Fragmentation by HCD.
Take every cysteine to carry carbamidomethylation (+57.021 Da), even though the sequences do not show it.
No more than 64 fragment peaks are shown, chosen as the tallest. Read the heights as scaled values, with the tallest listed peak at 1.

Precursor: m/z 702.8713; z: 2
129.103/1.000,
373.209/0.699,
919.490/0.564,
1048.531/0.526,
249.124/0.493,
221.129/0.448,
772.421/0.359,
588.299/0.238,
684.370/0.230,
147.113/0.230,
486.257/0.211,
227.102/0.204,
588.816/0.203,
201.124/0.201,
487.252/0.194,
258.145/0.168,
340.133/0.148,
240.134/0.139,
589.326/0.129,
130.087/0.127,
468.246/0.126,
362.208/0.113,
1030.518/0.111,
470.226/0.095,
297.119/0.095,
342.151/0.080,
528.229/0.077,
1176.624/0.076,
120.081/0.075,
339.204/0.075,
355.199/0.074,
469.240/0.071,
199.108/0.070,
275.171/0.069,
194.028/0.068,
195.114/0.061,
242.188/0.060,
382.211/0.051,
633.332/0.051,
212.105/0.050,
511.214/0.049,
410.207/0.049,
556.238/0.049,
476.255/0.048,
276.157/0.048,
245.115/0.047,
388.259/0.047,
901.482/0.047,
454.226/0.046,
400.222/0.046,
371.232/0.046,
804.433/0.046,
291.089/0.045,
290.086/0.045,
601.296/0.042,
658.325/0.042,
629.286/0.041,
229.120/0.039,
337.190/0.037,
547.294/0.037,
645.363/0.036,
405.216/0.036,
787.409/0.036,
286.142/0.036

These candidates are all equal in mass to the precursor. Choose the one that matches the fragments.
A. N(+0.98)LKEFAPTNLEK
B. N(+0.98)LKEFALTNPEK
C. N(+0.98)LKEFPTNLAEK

B, N(+0.98)LKEFALTNPEK.

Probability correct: 99%
Explained peaks: 129.103: y1-H2O; 373.209: y3; 919.490: y8; 1048.531: y9; 772.421: y7; 588.299: y5; 147.113: y1; 486.257: b4; 227.102: internal-PE; 588.816: y10++; 201.124: a2; 487.252: y4; 258.145: y2-H2O; 130.087: y1-NH3; 468.246: b4-H2O; 1030.518: y9-H2O; 470.226: y4-NH3; 1176.624: y10; 120.081: immonium F; 339.204: b3-H2O; 355.199: y3-H2O; 469.240: y4-H2O; 199.108: internal-PE-CO; 242.188: internal-LK; 212.105: internal-NP; 276.157: y2; 400.222: b7-H2O++; 371.232: internal-LKE; 229.120: b2; 645.363: y11++; 405.216: internal-KEF